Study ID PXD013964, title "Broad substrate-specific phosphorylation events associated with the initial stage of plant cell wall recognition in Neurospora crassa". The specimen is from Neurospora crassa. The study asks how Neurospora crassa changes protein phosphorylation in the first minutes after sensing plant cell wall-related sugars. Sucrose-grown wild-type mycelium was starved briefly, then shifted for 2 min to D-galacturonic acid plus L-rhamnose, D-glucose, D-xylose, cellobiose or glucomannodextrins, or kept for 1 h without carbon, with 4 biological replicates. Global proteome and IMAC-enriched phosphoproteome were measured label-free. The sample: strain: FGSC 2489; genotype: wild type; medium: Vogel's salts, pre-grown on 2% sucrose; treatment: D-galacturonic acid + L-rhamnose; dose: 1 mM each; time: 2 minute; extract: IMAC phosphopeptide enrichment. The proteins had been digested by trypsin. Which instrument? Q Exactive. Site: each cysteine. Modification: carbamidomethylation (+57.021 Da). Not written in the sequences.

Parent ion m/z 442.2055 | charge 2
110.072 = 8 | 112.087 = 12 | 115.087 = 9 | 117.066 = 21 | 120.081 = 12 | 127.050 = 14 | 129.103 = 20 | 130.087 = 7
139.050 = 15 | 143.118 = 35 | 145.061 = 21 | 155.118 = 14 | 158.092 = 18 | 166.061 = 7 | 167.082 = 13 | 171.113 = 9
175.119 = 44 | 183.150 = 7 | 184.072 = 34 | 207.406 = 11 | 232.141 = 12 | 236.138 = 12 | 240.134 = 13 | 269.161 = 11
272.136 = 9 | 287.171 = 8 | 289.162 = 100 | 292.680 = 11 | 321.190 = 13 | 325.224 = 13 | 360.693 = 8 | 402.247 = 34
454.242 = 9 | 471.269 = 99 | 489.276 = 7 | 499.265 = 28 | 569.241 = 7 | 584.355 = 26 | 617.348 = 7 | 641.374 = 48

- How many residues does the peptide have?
  Residues: 9.

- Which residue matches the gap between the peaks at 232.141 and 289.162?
  The two peaks differ by 57.021; this matches glycine (G), residue mass 57.021.

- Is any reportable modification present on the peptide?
  Yes, the following: phosphorylation on S5.

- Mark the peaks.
  289.162 y3, 471.269 y5-H3PO4, 641.374 y7-H3PO4, 175.119 y1, 143.118 int. GL-CO, 184.072 b3-H2O, 402.247 y4, 584.355 y6-H3PO4, 145.061 b2, 117.066 a2, 158.092 y1-NH3, 127.050 b2-H2O, 321.190 y7-H3PO4++, 112.087 R-NH3 immonium, 236.138 y5-H3PO4++, 232.141 y2, 292.680 y6-H3PO4++, 171.113 int. GL, 272.136 y3-NH3, 569.241 y5

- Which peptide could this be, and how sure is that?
  GSGLS[+79.9663]LGGR 99%